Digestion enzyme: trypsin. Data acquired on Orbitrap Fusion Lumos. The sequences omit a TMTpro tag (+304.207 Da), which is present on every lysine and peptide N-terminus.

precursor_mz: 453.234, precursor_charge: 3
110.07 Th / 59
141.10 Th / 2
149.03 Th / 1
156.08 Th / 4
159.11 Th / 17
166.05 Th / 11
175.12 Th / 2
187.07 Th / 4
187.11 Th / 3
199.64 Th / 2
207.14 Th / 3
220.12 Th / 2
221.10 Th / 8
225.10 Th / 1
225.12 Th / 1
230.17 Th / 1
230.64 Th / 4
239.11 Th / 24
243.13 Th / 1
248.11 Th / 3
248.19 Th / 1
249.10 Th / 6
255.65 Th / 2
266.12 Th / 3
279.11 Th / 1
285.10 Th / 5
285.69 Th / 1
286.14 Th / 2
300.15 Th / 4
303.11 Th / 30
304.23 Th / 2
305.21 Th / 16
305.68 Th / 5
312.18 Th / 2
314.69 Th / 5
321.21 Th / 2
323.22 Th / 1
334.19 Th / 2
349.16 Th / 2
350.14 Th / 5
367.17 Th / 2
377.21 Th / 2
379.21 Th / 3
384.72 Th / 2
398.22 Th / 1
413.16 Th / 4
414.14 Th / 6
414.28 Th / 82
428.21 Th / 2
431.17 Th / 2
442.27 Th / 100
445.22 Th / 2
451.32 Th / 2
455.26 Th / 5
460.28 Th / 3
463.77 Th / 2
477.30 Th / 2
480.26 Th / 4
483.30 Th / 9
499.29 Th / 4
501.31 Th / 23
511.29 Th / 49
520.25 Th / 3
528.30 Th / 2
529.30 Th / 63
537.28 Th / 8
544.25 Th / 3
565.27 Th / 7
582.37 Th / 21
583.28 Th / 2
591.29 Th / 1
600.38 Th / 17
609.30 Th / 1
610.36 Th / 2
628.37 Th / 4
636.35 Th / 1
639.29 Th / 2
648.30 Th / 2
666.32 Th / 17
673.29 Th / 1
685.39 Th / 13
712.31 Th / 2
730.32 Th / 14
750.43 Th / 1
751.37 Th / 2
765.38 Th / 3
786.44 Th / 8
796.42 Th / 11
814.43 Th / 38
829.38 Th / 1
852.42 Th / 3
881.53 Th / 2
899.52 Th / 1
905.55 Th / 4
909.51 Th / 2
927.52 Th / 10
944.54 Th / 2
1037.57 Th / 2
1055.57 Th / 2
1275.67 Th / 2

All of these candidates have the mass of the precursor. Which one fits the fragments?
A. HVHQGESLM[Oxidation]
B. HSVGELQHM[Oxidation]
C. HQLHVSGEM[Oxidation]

Answer: B, HSVGELQHM[Oxidation]. Tally of matched b and y ions: 2 for A, 16 for B and 3 for C.

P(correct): 99%
Marked peaks: [(166.05, "y1+"), (303.11, "y2+"), (431.17, "y3+"), (544.25, "y4+"), (673.29, "y5+"), (730.32, "y6+"), (829.38, "y7+"), (442.27, "b1+"), (529.30, "b2+"), (628.37, "b3+"), (314.69, "b3++"), (685.39, "b4+"), (814.43, "b5+"), (927.52, "b6+"), (1055.57, "b7+"), (528.30, "b7++"), (239.11, "y2-CH4SO+"), (285.10, "y2-H2O+"), (367.17, "y3-CH4SO+"), (413.16, "y3-H2O+"), (414.14, "y3-NH3+"), (480.26, "y4-CH4SO+"), (609.30, "y5-CH4SO+"), (666.32, "y6-CH4SO+"), (712.31, "y6-H2O+"), (765.38, "y7-CH4SO+"), (852.42, "y8-CH4SO+"), (511.29, "b2-H2O+"), (610.36, "b3-H2O+"), (305.68, "b3-H2O++"), (334.19, "b4-H2O++"), (796.42, "b5-H2O+"), (909.51, "b6-H2O+"), (455.26, "b6-H2O++"), (1037.57, "b7-H2O+"), (414.28, "a1+"), (501.31, "a2+"), (600.38, "a3+"), (786.44, "a5+"), (899.52, "a6+"), (159.11, "int. SV-CO"), (187.07, "int. GE"), (187.11, "int. SV"), (225.12, "int. EL-H2O"), (243.13, "int. EL"), (266.12, "int. QH"), (286.14, "int. VGE"), (300.15, "int. GEL"), (379.21, "int. LQH"), (428.21, "int. GELQ"), (110.07, "imm. H"), (305.21, "cleaved tag")]